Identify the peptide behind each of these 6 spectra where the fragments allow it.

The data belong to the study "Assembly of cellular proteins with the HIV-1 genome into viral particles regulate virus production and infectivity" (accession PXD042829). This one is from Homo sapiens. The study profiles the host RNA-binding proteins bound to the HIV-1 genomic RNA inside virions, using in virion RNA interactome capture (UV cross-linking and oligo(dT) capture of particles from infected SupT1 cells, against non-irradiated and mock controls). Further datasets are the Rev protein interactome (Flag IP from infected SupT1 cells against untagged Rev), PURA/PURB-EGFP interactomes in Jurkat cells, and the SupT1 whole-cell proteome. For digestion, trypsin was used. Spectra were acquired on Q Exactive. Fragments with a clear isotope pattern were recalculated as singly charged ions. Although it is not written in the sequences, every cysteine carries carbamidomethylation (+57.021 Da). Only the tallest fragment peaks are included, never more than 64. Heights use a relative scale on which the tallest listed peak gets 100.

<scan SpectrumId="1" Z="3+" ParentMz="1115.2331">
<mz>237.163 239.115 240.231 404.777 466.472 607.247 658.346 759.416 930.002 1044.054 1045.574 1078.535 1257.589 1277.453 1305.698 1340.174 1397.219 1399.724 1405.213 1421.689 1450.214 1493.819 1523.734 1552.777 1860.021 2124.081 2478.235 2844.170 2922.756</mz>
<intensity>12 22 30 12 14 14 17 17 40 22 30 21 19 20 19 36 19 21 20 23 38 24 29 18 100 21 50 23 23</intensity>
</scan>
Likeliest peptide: LKGFGYAEFEDLDSLLSALSLNEESLGNRR (possible, 60%)
Assignments: [(930.002, "y17++"), (1044.054, "y19++"), (2478.235, "y22"), (1257.589, "b11"), (1421.689, "b26++"), (1450.214, "b27++")]

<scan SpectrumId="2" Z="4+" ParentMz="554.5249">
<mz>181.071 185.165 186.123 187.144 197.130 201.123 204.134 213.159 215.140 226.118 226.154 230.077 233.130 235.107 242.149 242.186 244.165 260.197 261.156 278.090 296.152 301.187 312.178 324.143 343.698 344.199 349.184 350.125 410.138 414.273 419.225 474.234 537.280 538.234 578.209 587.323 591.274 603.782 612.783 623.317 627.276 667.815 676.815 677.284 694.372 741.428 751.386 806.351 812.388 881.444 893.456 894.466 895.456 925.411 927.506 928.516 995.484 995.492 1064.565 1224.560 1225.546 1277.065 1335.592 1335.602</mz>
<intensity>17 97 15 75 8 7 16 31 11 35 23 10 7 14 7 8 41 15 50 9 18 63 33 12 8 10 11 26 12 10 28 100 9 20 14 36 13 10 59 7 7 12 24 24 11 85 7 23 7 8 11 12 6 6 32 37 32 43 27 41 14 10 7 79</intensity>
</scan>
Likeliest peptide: VIKDFM[Oxidation]IQGGDFTRGDGTGGK (probable, 90%)
Assignments: [(204.134, "y2"), (261.156, "y3"), (419.225, "y5"), (591.274, "y7"), (995.492, "y10"), (1224.560, "y13"), (612.783, "y13++"), (676.815, "y14++"), (213.159, "b2"), (186.123, "y2-H2O"), (603.782, "y13-H2O++"), (1335.592, "y14-NH3"), (185.165, "a2"), (230.077, "int(GGD)"), (410.138, "int(DFM[Oxidation])"), (538.234, "int(KDFM[Oxidation])")]

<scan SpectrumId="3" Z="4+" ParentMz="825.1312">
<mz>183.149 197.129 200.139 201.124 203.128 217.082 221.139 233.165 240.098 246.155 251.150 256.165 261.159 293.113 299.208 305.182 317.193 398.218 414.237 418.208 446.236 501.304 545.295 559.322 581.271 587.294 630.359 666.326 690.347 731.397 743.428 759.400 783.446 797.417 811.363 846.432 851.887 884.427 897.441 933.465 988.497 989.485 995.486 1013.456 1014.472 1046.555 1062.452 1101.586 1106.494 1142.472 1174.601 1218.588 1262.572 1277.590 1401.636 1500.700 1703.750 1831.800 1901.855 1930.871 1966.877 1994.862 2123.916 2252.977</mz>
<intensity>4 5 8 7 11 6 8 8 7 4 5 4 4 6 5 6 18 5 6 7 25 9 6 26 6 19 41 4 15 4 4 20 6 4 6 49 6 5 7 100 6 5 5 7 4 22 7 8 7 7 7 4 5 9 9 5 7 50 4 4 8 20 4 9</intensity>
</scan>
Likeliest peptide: AKVDEFPLCGHM[Oxidation]VSDEYEQLSSEALEAAR (confident, 99%)
Assignments: [(246.155, "y2"), (317.193, "y3"), (446.236, "y4"), (559.322, "y5"), (630.359, "y6"), (759.400, "y7"), (846.432, "y8"), (933.465, "y9"), (1046.555, "y10"), (1174.601, "y11"), (200.139, "b2"), (299.208, "b3"), (414.237, "b4"), (690.347, "b6"), (1401.636, "b12"), (1500.700, "b13"), (851.887, "b15++"), (1831.800, "b16"), (1994.862, "b17"), (2123.916, "b18"), (1062.452, "b18++"), (1013.456, "y18-H2O++"), (1930.871, "b17-CH4SO"), (1966.877, "a17"), (201.124, "int(LS)"), (217.082, "int(SE)"), (293.113, "int(EY)")]

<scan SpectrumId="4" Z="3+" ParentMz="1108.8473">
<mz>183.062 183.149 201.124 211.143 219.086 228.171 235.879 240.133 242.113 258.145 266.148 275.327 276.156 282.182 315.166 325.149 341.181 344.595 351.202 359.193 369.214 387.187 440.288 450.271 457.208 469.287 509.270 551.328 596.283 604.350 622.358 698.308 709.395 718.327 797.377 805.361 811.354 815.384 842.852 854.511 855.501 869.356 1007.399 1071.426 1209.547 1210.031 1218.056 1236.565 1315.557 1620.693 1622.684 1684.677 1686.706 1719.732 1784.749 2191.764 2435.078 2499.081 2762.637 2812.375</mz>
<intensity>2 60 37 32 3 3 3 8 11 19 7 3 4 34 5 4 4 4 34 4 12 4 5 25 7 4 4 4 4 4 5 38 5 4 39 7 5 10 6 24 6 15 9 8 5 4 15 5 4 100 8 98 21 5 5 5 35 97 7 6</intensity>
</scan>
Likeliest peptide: TVGTPIASVPGSTNTGTVPGSEKDSDSM[Oxidation]ETEEK (probable, 90%)
Assignments: [(276.156, "y2"), (869.356, "y7"), (1071.426, "y9"), (1684.677, "y15"), (842.852, "y15++"), (2499.081, "y24"), (201.124, "b2"), (258.145, "b3"), (359.193, "b4"), (387.187, "y3-H2O"), (718.327, "y6-CH4SO"), (805.361, "y7-CH4SO"), (1620.693, "y15-CH4SO"), (2435.078, "y24-CH4SO"), (240.133, "b3-H2O"), (341.181, "b4-H2O"), (622.358, "b7-H2O"), (709.395, "b8-H2O"), (242.113, "int(PGS)"), (282.182, "int(PIA)"), (369.214, "int(GTPI)"), (457.208, "int(PGSTN)")]

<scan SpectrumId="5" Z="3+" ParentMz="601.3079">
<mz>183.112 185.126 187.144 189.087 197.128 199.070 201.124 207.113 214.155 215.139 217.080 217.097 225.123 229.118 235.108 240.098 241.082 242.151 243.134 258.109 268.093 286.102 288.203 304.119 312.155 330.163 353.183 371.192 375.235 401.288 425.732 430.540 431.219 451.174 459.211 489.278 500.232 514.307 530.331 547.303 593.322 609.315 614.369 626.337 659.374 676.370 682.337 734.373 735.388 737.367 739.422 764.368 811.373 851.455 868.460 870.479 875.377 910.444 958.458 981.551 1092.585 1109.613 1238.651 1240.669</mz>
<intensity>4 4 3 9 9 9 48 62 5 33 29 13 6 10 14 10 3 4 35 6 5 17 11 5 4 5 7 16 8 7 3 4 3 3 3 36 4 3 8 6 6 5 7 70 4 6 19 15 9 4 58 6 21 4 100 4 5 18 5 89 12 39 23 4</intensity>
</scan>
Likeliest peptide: FSSELEQIELHNSIR (confident, 99%)
Assignments: [(288.203, "y2"), (375.235, "y3"), (489.278, "y4"), (626.337, "y5"), (739.422, "y6"), (868.460, "y7"), (981.551, "y8"), (1109.613, "y9"), (1238.651, "y10"), (676.370, "y11++"), (235.108, "b2"), (609.315, "y5-NH3"), (425.732, "y7-H2O++"), (1092.585, "y9-NH3"), (217.097, "b2-H2O"), (207.113, "a2"), (183.112, "int(SI-H2O)"), (189.087, "int(SE-CO)"), (199.070, "int(SE-H2O)"), (201.124, "int(SI)"), (214.155, "int(QI-CO)"), (215.139, "int(EL-CO)"), (217.080, "int(SE)"), (225.123, "int(EL-H2O)"), (240.098, "int(EQ-H2O)"), (242.151, "int(QI)"), (243.134, "int(EL)"), (258.109, "int(EQ)"), (312.155, "int(SEL-H2O)"), (330.163, "int(SEL)"), (353.183, "int(LEQ-H2O)"), (371.192, "int(LEQ)"), (459.211, "int(SELE)"), (500.232, "int(ELEQ)")]

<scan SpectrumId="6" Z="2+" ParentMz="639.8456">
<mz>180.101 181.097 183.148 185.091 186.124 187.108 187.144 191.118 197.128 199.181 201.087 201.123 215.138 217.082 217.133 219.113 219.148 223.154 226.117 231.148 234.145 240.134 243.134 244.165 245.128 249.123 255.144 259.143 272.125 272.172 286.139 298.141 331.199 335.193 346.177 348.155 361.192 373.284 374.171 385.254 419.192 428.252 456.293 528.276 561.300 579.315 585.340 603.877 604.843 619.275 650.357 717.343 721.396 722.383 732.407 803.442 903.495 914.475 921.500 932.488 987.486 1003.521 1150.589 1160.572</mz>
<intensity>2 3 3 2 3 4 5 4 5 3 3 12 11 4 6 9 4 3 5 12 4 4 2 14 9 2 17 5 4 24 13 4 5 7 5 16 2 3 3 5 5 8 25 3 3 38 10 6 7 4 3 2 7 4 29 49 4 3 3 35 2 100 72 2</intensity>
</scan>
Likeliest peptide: KFAEAFEAIPR (confident, 99%)
Assignments: [(272.172, "y2"), (385.254, "y3"), (456.293, "y4"), (585.340, "y5"), (732.407, "y6"), (803.442, "y7"), (932.488, "y8"), (1003.521, "y9"), (1150.589, "y10"), (255.144, "y2-NH3"), (914.475, "y8-H2O"), (259.143, "b2-NH3"), (191.118, "int(FA-CO)"), (201.087, "int(AE)"), (219.113, "int(FA)"), (272.125, "int(AEA)"), (348.155, "int(FAE)"), (419.192, "int(FAEA)")]